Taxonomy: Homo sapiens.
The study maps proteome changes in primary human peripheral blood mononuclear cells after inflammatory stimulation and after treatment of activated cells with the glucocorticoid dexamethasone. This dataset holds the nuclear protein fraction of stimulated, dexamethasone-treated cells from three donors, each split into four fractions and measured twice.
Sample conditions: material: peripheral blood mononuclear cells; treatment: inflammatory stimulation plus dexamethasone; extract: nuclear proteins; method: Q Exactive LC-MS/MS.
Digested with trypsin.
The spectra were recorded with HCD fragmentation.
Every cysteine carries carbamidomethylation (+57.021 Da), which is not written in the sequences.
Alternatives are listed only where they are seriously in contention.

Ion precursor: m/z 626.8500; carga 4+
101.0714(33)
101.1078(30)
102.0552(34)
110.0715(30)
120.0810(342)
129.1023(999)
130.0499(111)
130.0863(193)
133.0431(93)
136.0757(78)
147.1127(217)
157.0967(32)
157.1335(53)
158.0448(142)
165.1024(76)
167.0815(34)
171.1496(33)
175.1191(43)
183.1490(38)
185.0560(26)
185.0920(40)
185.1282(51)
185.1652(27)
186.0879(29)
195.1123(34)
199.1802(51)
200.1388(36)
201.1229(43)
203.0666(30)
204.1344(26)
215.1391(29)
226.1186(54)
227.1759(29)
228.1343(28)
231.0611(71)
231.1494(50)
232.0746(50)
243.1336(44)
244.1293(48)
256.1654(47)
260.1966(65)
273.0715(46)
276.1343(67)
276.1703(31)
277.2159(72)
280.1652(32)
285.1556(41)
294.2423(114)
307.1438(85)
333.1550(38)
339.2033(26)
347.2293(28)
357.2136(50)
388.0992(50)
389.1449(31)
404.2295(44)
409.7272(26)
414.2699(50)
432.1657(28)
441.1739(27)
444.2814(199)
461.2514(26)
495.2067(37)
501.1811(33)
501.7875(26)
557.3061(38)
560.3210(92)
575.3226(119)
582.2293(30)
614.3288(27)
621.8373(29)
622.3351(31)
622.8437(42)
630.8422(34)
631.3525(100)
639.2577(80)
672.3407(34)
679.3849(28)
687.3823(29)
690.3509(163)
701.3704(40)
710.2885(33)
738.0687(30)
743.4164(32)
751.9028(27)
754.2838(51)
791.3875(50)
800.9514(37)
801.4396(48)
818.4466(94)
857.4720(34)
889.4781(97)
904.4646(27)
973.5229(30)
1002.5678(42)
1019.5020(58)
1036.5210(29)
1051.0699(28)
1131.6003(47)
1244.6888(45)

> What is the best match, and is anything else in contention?
KFQGVACLDKLIELAKDMPSLK, 0.90

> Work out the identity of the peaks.
101.0714	imm. Q
101.1078	a(1)
102.0552	imm. E
120.0810	imm. F
129.1023	y(1)-H2O
130.0863	y(1)-NH3
133.0431	imm. C(cam)
147.1127	y(1)
228.1343	internal GVA
260.1966	y(2)
276.1703	b(2)
285.1556	internal QGV
333.1550	internal FQG
347.2293	y(3)
357.2136	internal LDK
404.2295	b(3)
409.7272	y(7) 2+
444.2814	y(4)
461.2514	b(4)
501.7875	y(9) 2+
557.3061	y(5)-H2O
560.3210	b(5)
575.3226	y(5)
614.3288	b(6)-NH3
621.8373	b(11)-H2O 2+
622.3351	prec-H2O 4+
622.8437	y(11) 2+
630.8422	b(11) 2+
631.3525	b(6)
672.3407	y(6)-H2O
679.3849	y(12) 2+
687.3823	b(12) 2+
690.3509	y(6)
751.9028	b(13) 2+
791.3875	b(7)
800.9514	y(14) 2+
818.4466	y(7)
889.4781	y(8)
904.4646	b(8)
1002.5678	y(9)
1019.5020	b(9)
1051.0699	y(19) 2+
1131.6003	y(10)
1244.6888	y(11)